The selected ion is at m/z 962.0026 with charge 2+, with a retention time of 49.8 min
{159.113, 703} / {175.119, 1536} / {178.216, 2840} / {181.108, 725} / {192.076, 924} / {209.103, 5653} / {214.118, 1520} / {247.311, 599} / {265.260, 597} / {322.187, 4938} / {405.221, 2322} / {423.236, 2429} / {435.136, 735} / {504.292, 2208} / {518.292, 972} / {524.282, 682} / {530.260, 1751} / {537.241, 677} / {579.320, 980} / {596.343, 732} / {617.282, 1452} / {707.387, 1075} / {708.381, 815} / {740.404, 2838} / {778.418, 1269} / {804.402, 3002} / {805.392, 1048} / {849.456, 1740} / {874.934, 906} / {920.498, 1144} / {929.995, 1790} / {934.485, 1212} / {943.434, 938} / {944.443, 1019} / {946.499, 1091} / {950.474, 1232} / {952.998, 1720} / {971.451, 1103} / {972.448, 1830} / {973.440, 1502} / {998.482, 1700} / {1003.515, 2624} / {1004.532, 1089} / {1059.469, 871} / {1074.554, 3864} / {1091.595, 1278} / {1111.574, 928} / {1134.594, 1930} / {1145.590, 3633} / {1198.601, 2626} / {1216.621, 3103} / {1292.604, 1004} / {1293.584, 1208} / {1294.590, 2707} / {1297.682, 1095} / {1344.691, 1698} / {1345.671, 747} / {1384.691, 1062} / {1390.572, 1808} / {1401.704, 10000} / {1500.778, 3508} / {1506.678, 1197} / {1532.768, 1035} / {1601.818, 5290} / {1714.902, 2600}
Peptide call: AHLTVGQAAAGGSGNLLTER (confidence 99%)
Molecular formula: C80H135N27O28
Precursor error: -3.3 ppm
Intensity explained: 59%
Backbone bonds with an ion: 12 of 19
From protein: Plakophilin-2 (PKP2, Q99959)
Location: 317-336
Order not shown by the fragments: A1-H2, G12-L16, L17-E19
Fragment matches:
175.119	y1
518.292	y4
946.499	y9
1003.515	y10
1074.554	y11
1145.590	y12
1216.621	y13
1344.691	y14
1401.704	y15
1500.778	y16
1601.818	y17
1714.902	y18
209.103	b2
322.187	b3
423.236	b4
579.320	b6
707.387	b7
778.418	b8
849.456	b9
920.498	b10
1198.601	y13-H2O
1384.691	y15-NH3
405.221	b4-H2O
504.292	b5-H2O
181.108	a2
952.998	prec-H2O++
214.118	internal AAA

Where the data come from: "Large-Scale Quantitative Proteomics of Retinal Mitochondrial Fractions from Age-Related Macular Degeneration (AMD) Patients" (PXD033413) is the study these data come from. The sample was taken from Homo sapiens. Recorded for this sample: material: retinal pigment epithelium, organelle-enriched fraction; clinical group: early AMD (Minnesota Grading System stage 2). The digestion used trypsin. These spectra were measured on Orbitrap Fusion Lumos.